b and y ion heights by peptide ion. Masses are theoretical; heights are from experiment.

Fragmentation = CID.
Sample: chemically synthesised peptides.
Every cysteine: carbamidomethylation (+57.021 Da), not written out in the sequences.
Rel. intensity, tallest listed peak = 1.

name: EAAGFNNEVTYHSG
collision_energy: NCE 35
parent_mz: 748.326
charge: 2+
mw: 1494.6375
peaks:
272.124=0.01 = b3;
300.130=0.14 = y3;
329.146=0.01 = b4;
463.194=0.14 = y4;
476.214=0.04 = b5;
564.241=1.00 = y5;
584.257=0.08 = y10^2;
590.257=0.03 = b6;
612.768=0.09 = y11^2;
648.286=0.57 = y12^2;
663.310=0.29 = y6;
667.294=0.06 = b12^2;
683.805=0.05 = y13^2;
704.300=0.05 = b7;
710.810=0.04 = b13^2;
792.352=0.15 = y7;
833.342=0.05 = b8;
906.395=0.23 = y8;
932.411=0.17 = b9;
1020.438=0.56 = y9;
1033.458=0.05 = b10;
1167.506=0.09 = y10;
1196.522=0.04 = b11;
1224.528=0.20 = y11;
1295.565=0.05 = y12
END

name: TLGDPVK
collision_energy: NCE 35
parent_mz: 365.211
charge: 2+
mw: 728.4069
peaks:
215.139=0.36 = b2;
314.687=0.01 = y6^2;
343.234=0.11 = y3;
387.187=0.07 = b4;
515.282=1.00 = y5;
583.309=0.01 = b6;
628.366=0.02 = y6
END

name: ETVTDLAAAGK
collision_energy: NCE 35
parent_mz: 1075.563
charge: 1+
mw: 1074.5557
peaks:
330.166=0.02 = b3;
346.208=0.31 = y4;
417.246=0.43 = y5;
431.214=0.02 = b4;
530.330=1.00 = y6;
546.241=0.06 = b5;
645.357=0.24 = y7;
659.325=0.04 = b6;
730.362=0.24 = b7;
746.404=0.35 = y8;
801.399=0.47 = b8;
845.473=0.17 = y9;
872.436=0.41 = b9;
929.457=0.11 = b10;
946.520=0.14 = y10
END

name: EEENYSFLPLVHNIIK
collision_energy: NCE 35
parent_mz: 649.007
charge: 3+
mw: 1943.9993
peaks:
244.166=0.07 = y4^2;
362.229=0.01 = y6^2;
467.298=0.50 = y8^2;
523.840=0.21 = y9^2;
597.374=0.45 = y10^2;
624.383=0.03 = y5;
640.890=1.00 = y11^2;
722.422=0.72 = y12^2;
723.451=0.21 = y6;
779.443=0.42 = y13^2;
836.535=0.14 = y7;
843.964=0.27 = y14^2;
933.588=0.07 = y8
END

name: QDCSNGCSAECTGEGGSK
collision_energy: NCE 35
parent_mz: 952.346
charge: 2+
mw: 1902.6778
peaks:
291.166=0.04 = y3;
348.188=0.29 = y4;
404.123=0.04 = b3;
477.230=0.08 = y5;
491.155=0.03 = b4;
534.252=0.41 = y6;
605.198=0.05 = b5;
635.299=0.45 = y7;
662.220=0.13 = b6;
707.272=0.04 = y14^2;
750.788=0.07 = y15^2;
795.330=1.00 = y8;
822.250=0.18 = b7;
830.803=0.44 = y16^2;
888.317=0.07 = y17^2;
909.283=0.04 = b8;
924.373=0.89 = y9;
980.320=0.05 = b9;
995.410=0.52 = y10;
1082.442=0.86 = y11;
1109.362=0.13 = b10;
1242.473=0.26 = y12;
1269.393=0.06 = b11;
1299.494=0.63 = y13;
1370.441=0.07 = b12;
1413.537=0.18 = y14;
1427.462=0.02 = b13;
1500.569=0.14 = y15;
1556.505=0.09 = b14;
1613.526=0.01 = b15;
1660.600=0.05 = y16;
1670.548=0.01 = b16;
1757.580=0.03 = b17
END

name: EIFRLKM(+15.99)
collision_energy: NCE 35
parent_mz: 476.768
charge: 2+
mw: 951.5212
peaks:
166.053=0.59 = y1;
243.134=0.12 = b2;
273.655=0.02 = b4^2;
282.170=0.03 = y4^2;
294.148=0.17 = y2;
330.197=0.02 = b5^2;
355.705=0.31 = y5^2;
390.202=0.07 = b3;
394.245=0.08 = b6^2;
407.232=0.15 = y3;
412.247=0.31 = y6^2;
546.303=0.19 = b4;
563.333=0.20 = y4;
659.388=0.15 = b5;
710.402=0.81 = y5;
787.482=1.00 = b6
END

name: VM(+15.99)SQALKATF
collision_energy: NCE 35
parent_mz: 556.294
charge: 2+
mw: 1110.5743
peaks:
166.086=0.35 = y1;
247.111=0.35 = b2;
267.134=0.25 = y2;
334.143=0.09 = b3;
338.171=0.09 = y3;
387.713=0.02 = b7^2;
423.231=0.13 = b8^2;
433.243=0.04 = y8^2;
462.202=0.09 = b4;
466.266=0.58 = y4;
473.755=0.69 = b9^2;
506.760=0.11 = y9^2;
533.239=0.20 = b5;
579.350=0.24 = y5;
646.323=0.47 = b6;
650.387=0.27 = y6;
774.418=0.22 = b7;
778.446=0.09 = y7;
845.455=0.38 = b8;
865.478=1.00 = y8;
946.503=0.36 = b9;
1012.513=0.02 = y9
END